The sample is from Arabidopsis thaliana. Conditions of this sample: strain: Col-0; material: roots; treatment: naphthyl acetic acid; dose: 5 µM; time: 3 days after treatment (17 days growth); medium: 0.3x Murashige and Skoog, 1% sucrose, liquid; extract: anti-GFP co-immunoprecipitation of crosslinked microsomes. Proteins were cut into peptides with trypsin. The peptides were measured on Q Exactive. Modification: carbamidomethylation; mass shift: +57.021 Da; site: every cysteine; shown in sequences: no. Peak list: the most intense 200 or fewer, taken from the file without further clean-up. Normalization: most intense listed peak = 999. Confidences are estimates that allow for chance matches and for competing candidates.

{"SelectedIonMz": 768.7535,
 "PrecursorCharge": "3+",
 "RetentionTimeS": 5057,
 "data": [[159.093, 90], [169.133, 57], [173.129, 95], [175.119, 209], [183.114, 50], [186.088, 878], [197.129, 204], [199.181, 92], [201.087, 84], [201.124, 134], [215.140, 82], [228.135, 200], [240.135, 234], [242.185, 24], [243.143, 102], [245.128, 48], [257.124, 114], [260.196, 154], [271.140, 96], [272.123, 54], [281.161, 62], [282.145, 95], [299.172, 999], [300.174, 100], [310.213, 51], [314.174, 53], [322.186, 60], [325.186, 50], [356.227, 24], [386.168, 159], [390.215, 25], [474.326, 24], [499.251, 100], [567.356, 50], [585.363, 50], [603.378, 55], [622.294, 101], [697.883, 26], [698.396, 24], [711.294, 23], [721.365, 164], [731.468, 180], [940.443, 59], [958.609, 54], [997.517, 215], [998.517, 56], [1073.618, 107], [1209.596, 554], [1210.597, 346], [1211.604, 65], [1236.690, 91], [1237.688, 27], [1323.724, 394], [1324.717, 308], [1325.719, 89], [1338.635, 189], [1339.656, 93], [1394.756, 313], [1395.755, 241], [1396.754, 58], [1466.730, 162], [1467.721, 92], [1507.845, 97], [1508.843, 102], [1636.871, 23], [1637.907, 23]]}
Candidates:
1) NAIINAAELASYDQVKETILK	99%
Modified residues: none | Elemental formula: C102H170N26O34 | Monoisotopic mass: 2303.2373 Da | Precursor mass error: +0.6 ppm | Explained intensity: 60% | Cleavages seen: 13 of 20 | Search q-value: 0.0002 | Source protein: Mitochondrial uncoupling protein 1 (PUMP1, O81845) | Protein positions: 186-206 | Protein's organism: Arabidopsis thaliana | Order not shown by the fragments: N1-A2, I4-A7, Q14-V15, T18-I19, L20-K21
Fragment assignments:
m/z 186.088: b2
m/z 197.129: int TI-H2O
m/z 201.087: int AE
m/z 215.140: int TI
m/z 228.135: int IN
m/z 242.185: y2-H2O
m/z 257.124: int NAA
m/z 260.196: y2
m/z 272.123: int AAE
m/z 281.161: b3-H2O
m/z 282.145: b3-NH3
m/z 299.172: b3
m/z 300.174: b3+i
m/z 314.174: int AEL
m/z 356.227: int QVK
m/z 386.168: int NAAE
m/z 474.326: y4
m/z 585.363: y5-H2O
m/z 603.378: y5
m/z 697.883: y12^2
m/z 731.468: y6
m/z 958.609: y8
m/z 1073.618: y9
m/z 1236.690: y10
m/z 1237.688: y10+i
m/z 1323.724: y11
m/z 1324.717: y11+i
m/z 1325.719: y11+2i
m/z 1394.756: y12
m/z 1395.755: y12+i
m/z 1396.754: y12+2i
m/z 1507.845: y13
m/z 1508.843: y13+i
m/z 1636.871: y14